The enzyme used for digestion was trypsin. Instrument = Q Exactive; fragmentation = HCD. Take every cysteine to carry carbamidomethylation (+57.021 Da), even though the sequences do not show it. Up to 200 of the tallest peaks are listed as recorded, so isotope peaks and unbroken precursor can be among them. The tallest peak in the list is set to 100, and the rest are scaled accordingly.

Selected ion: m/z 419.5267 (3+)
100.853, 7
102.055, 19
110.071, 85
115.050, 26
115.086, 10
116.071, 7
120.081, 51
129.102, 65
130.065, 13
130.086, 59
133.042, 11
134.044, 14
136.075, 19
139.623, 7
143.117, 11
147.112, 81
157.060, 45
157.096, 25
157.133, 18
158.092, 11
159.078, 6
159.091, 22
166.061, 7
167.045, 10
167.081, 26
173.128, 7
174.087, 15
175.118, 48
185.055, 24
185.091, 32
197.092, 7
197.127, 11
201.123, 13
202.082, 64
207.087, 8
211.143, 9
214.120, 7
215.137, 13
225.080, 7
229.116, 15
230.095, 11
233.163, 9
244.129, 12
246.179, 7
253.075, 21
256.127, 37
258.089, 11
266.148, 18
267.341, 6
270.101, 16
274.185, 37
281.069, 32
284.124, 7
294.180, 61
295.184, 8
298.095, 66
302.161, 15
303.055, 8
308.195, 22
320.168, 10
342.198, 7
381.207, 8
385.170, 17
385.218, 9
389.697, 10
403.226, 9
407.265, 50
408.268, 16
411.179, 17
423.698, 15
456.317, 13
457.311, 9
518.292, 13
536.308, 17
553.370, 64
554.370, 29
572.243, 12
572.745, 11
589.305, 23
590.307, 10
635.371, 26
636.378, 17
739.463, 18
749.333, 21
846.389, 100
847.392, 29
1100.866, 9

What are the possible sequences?
LCHPCWEVR
Est. probability: 0.99

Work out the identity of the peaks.
102.055 [immonium E], 110.071 [immonium H], 133.042 [immonium C(cam)], 158.092 [y1-NH3+], 159.091 [immonium W], 175.118 [y1+], 274.185 [y2+], 385.218 [y3-H2O+], 403.226 [y3+], 411.179 [b3+], 423.698 [y6++], 572.243 [y8++], 572.745 [y8++ isotope], 589.305 [y4+], 590.307 [y4+ isotope], 749.333 [y5+], 846.389 [y6+], 847.392 [y6+ isotope]

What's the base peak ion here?
What appears at m/z 846.389 is y6+, namely the last 6 residues (PCWEVR), charge 1+.

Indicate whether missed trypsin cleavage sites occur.
Zero.

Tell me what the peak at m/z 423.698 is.
The peak at m/z 423.698 comes from y6++, that is, the last 6 residues (PCWEVR), charge 2+.